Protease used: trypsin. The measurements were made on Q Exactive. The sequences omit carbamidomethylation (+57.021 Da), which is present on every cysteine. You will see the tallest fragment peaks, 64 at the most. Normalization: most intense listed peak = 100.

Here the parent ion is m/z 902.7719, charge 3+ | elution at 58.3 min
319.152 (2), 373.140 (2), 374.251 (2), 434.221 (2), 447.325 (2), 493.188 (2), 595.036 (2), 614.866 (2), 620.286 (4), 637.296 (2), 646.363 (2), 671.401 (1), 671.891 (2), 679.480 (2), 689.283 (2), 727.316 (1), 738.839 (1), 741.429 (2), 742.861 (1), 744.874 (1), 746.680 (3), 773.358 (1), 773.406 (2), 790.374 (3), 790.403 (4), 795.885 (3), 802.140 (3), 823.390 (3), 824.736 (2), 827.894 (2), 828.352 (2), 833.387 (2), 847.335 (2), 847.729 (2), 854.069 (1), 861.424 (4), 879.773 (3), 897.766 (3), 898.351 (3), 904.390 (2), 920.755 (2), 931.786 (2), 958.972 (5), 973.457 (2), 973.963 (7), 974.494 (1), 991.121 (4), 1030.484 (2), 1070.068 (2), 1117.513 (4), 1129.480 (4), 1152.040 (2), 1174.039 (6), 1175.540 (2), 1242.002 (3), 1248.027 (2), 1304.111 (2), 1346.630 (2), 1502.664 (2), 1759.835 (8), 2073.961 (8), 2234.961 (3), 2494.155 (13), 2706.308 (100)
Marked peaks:
434.221,y3
620.286,y5
790.374,y7
861.424,y8
974.494,y9
742.861,y14++
1759.835,y17
973.457,y19++
2073.961,y20
1117.513,y21++
1174.039,y22++
2494.155,y23
1304.111,y24++
823.390,b15++
958.972,b18++
773.358,y7-NH3
827.894,y16-H2O++
2706.308,p
Proposed sequence: VLFLCQGESSTGTHQSLAGLGEVCR, 0.99
Precursor mass error: +1.4 ppm; Share of listed intensity explained: 62%; Bonds covered: 14 of 24; From protein: alanine--glyoxylate transaminase (CHLRE_06g294650v5, A8JFJ2); Position in protein: 183-207; Taxon: Chlamydomonas reinhardtii